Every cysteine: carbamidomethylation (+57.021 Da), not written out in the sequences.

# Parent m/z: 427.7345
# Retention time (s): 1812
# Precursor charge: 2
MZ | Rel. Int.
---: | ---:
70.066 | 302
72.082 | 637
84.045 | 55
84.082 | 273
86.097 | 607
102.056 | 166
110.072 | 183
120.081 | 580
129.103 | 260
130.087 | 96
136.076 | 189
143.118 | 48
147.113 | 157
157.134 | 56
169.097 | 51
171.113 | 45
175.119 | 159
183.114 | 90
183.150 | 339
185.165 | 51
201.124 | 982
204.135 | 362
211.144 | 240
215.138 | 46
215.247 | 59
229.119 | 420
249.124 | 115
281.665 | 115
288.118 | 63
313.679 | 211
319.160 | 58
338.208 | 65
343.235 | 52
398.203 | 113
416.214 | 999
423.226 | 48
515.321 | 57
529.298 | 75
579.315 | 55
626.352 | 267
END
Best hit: VEPLPDGK, 0.99
PTMs: none; Precursor mass error: -0.1 ppm; Matched intensity: 76%; Bond coverage: 6 of 7; From protein: Imm downregulated 15 (Esi_0008_0225, D7G761); Location: 281-288; Neutral mass: 853.454 Da
Assignments: {"147.113": "y1 +K", "204.135": "y2 +G", "319.160": "y3 +D", "416.214": "y4 +P", "529.298": "y5 +L", "626.352": "y6 +P", "313.679": "y6(2+)", "229.119": "b2 +VE", "129.103": "y1-H2O", "130.087": "y1-NH3", "398.203": "y4-H2O", "201.124": "a2", "183.150": "int PL-CO", "211.144": "int PL", "423.226": "int PLPD", "70.066": "Imm-P", "72.082": "Imm-V", "84.045": "Imm-E-H2O", "84.082": "Imm-K-NH3", "86.097": "Imm-L/I", "102.056": "Imm-E"}

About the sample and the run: Organism of origin: Ectocarpus siliculosus. The sample: strain: Ec32; material: histones from isolated nuclei; extract: acid-extracted histones, SDS-PAGE gel band, protease digest. The digest was prepared with trypsin. The instrument in this experiment was Q Exactive HF-X; ions were fragmented by HCD.